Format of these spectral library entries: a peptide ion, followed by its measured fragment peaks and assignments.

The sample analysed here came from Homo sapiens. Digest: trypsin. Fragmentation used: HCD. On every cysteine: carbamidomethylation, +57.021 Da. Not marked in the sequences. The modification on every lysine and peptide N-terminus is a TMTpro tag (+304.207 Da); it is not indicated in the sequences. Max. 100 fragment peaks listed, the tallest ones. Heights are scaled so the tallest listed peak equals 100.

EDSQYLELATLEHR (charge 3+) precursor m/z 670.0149
    m/z 110.071: 26 "imm(H)"
    m/z 120.081: 5
    m/z 136.075: 100 "imm(Y)"
    m/z 136.082: 3
    m/z 141.066: 3
    m/z 143.081: 3
    m/z 158.092: 3 "y1-NH3"
    m/z 159.076: 4
    m/z 173.128: 3
    m/z 175.119: 29 "y1"
    m/z 185.128: 3
    m/z 187.071: 6
    m/z 201.123: 5
    m/z 215.139: 9
    m/z 228.098: 5
    m/z 230.170: 12
    m/z 232.178: 5
    m/z 233.182: 6
    m/z 243.133: 7
    m/z 245.077: 8
    m/z 249.159: 5
    m/z 258.109: 5
    m/z 295.151: 6 "y2-NH3"
    m/z 305.214: 19 "intact tag"
    m/z 312.177: 16 "y2"
    m/z 318.170: 3
    m/z 323.171: 4
    m/z 323.225: 5
    m/z 330.224: 5
    m/z 362.237: 4
    m/z 373.689: 4
    m/z 388.290: 13
    m/z 394.208: 4
    m/z 418.298: 8
    m/z 434.258: 16 "b1"
    m/z 450.318: 6
    m/z 451.321: 63
    m/z 453.248: 4
    m/z 458.205: 4
    m/z 461.306: 4
    m/z 475.320: 9
    m/z 517.769: 4
    m/z 521.287: 5 "a2"
    m/z 521.354: 3
    m/z 522.357: 24
    m/z 532.340: 5
    m/z 539.315: 4
    m/z 548.376: 4
    m/z 549.285: 17 "b2"
    m/z 550.389: 18
    m/z 552.369: 6
    m/z 554.304: 6 "y4"
    m/z 565.333: 4
    m/z 578.308: 10
    m/z 588.404: 12
    m/z 618.310: 7 "b3-H2O"
    m/z 636.316: 10 "b3"
    m/z 638.419: 5
    m/z 638.919: 9
    m/z 649.386: 4
    m/z 652.397: 5
    m/z 653.340: 6
    m/z 655.350: 13 "y5"
    m/z 657.425: 4
    m/z 659.443: 11
    m/z 663.474: 4
    m/z 677.385: 6
    m/z 681.411: 3
    m/z 685.367: 10
    m/z 707.352: 4
    m/z 710.366: 3
    m/z 726.386: 19 "y6"
    m/z 727.389: 20
    m/z 730.481: 6
    m/z 736.379: 8 "a4"
    m/z 746.365: 4 "b4-H2O"
    m/z 747.367: 5
    m/z 764.375: 65 "b4"
    m/z 779.495: 4
    m/z 791.406: 5
    m/z 792.405: 64
    m/z 839.470: 10 "y7"
    m/z 840.472: 14
    m/z 845.506: 10
    m/z 899.447: 7 "a5"
    m/z 905.489: 16
    m/z 927.435: 17 "b5"
    m/z 928.438: 19 "b5 isotope"
    m/z 951.507: 5
    m/z 968.513: 9 "y8"
    m/z 969.514: 21
    m/z 974.549: 5
    m/z 976.525: 9
    m/z 1003.557: 5
    m/z 1041.522: 3
    m/z 1047.568: 4
    m/z 1082.601: 6
    m/z 1119.706: 3
    m/z 1120.708: 5
    m/z 1170.567: 4
How sure: 99%

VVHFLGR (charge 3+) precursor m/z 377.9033
    m/z 110.071: 100 "imm(H)"
    m/z 112.087: 4 "imm(R-NH3)"
    m/z 115.086: 2
    m/z 116.070: 2
    m/z 120.080: 14 "imm(F)"
    m/z 144.078: 2
    m/z 158.092: 6 "y1-NH3"
    m/z 166.061: 2
    m/z 172.108: 3
    m/z 175.118: 12 "y1"
    m/z 188.648: 2
    m/z 215.113: 8 "y2-NH3"
    m/z 215.151: 1
    m/z 232.140: 7 "y2"
    m/z 233.164: 7 "FL-CO internal"
    m/z 237.134: 3 "VH internal"
    m/z 257.139: 4 "HF-CO internal"
    m/z 261.159: 3 "FL internal"
    m/z 285.134: 5 "HF internal"
    m/z 305.215: 8 "intact tag"
    m/z 315.179: 8 "y5(2+)"
    m/z 320.709: 3 "b3(2+)"
    m/z 328.197: 3 "y3-NH3"
    m/z 345.224: 19 "y3"
    m/z 376.288: 12 "a1"
    m/z 380.207: 2
    m/z 384.202: 2 "VHF internal"
    m/z 404.283: 45 "b1"
    m/z 457.254: 2
    m/z 460.302: 2
    m/z 475.265: 3 "y4-NH3"
    m/z 475.357: 4 "a2"
    m/z 492.291: 40 "y4"
    m/z 503.352: 37 "b2"
    m/z 612.323: 2 "y5-NH3"
    m/z 629.349: 13 "y5"
    m/z 640.412: 2 "b3"
    m/z 656.421: 1
    m/z 728.417: 9 "y6"
    m/z 827.485: 1
How sure: 99%